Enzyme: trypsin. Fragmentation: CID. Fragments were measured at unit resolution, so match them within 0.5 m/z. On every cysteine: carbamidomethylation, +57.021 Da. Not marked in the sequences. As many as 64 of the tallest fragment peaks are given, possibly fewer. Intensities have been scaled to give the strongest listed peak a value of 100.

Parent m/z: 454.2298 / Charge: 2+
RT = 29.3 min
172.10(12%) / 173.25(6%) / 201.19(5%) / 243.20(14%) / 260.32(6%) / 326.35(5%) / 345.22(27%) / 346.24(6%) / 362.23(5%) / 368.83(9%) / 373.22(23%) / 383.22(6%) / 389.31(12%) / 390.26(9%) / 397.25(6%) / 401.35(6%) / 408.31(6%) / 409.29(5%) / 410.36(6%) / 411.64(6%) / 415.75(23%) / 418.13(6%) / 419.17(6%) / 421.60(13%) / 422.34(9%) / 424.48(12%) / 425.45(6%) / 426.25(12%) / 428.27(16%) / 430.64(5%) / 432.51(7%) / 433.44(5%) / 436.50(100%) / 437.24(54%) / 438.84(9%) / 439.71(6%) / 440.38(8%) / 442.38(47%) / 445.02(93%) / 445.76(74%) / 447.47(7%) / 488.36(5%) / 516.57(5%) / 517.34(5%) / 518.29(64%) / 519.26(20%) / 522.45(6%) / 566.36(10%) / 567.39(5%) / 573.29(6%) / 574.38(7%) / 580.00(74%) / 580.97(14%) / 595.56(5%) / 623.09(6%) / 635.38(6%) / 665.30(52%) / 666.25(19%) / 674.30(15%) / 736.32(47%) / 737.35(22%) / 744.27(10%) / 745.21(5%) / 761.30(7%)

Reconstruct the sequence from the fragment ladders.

The precursor sits at m/z 454.2298 with charge 2+, so the neutral mass is 906.445 Da.

Starting from water plus a proton (19.018), the y series reads from the C-terminus:
y2 260.32: +241.30 = a gap that fits K/Q + L/I (order open)
y3 389.31: +128.99 = E
y4 518.29: +128.98 = E
y5 665.30: +147.01 = F
y6 736.32: +71.02 = A
Between the last y ion and the whole peptide (MH+): 171.13 = a gap that fits G + N (order open)

b fragments, read from the N-terminus, starting with one proton (1.007):
b2 172.10: +171.09 = a gap that fits G + N (order open)
b ion 519.26: +347.16 = residues left unassigned
b ion 761.30: +242.04 = a gap that fits E + L/I, or K/Q + N (order open)
Between the last b ion and the whole peptide (MH+ - H2O): 128.14 = K/Q

The complement of y 260.32 lies 113.16 from b 761.30: L/I

The steps fix [171.09]AFEEL(K/Q), where a mass stands for residues that they leave open. Each L may be isoleucine.

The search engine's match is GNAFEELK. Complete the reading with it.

171.09 Da is GN, whose residues add up to 171.064.
Total: 906.445 Da calculated, 906.445 Da from the precursor.

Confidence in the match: 99%
Annotation: 172.10 = b2; 243.20 = b3 or y2-NH3; 260.32 = y2; 362.23 = a4; 368.83 = y6++; 373.22 = b4-NH3; 389.31 = y3; 445.02 = p-H2O++; 518.29 = y4; 519.26 = b5; 665.30 = y5; 666.25 = y5 13C; 736.32 = y6; 737.35 = y6 13C; 744.27 = b7-NH3; 745.21 = b7-NH3 13C; 761.30 = b7